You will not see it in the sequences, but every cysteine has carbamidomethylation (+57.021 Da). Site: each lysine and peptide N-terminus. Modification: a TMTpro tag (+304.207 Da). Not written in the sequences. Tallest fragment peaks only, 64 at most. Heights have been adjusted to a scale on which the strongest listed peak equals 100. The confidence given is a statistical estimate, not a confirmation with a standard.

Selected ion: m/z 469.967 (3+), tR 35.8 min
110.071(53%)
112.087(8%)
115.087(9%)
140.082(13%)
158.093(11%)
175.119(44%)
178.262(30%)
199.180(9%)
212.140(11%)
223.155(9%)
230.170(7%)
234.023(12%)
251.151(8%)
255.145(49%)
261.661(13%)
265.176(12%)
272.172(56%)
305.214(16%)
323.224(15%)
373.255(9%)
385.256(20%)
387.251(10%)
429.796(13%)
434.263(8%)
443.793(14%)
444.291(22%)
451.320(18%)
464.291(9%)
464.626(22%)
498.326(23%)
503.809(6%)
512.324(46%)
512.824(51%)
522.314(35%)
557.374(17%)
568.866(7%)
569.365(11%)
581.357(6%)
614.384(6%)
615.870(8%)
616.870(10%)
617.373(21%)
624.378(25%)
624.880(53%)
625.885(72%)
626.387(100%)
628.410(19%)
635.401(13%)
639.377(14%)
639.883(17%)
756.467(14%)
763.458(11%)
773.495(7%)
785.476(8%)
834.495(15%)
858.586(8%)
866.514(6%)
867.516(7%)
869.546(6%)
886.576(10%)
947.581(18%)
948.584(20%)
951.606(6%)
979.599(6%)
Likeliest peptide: RLAQIHIPR, 99%
Mods: only the fixed ones | Chemical formula: C57[13C]7H111N19[15N]2O14 | Theoretical neutral mass: 1406.8795 Da | Explained intensity: 52% | Backbone bonds with an ion: 8 of 8 | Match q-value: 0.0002 | Protein match: Alpha-1-antitrypsin 1-5 (Serpina1e, Q00898) | Position in protein: 300-308 | Observed mass: 1406.879 Da | Order not fixed by the main ion series: none
Fragment ions: {"y1+": 175.119, "y2+": 272.172, "y3+": 385.256, "y4+": 522.314, "y4++": 261.661, "y5+": 635.401, "y6+": 763.458, "y7+": 834.495, "y8+": 947.581, "b3++": 323.224, "b4+": 773.495, "b4++": 387.251, "b5+": 886.576, "b5++": 443.793, "b6++": 512.324, "b7++": 568.866, "y1-NH3+": 158.093, "y2-NH3+": 255.145, "b2-NH3+": 557.374, "b3-NH3+": 628.410, "b4-NH3+": 756.467, "b5-NH3+": 869.546, "b6-NH3++": 503.809, "a5+": 858.586, "precursor-NH3+++": 464.291, "int IH-CO": 223.155, "int IH": 251.151, "imm. H": 110.071, "imm. R-NH3": 112.087, "tag ion": 305.214, "b6++ isotope": 512.824, "y8+ isotope": 948.584}

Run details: The sample under study is from Mus musculus. Protein digestion was performed with trypsin. The measurements used Orbitrap Fusion Lumos as the mass spectrometer and HCD for fragmentation.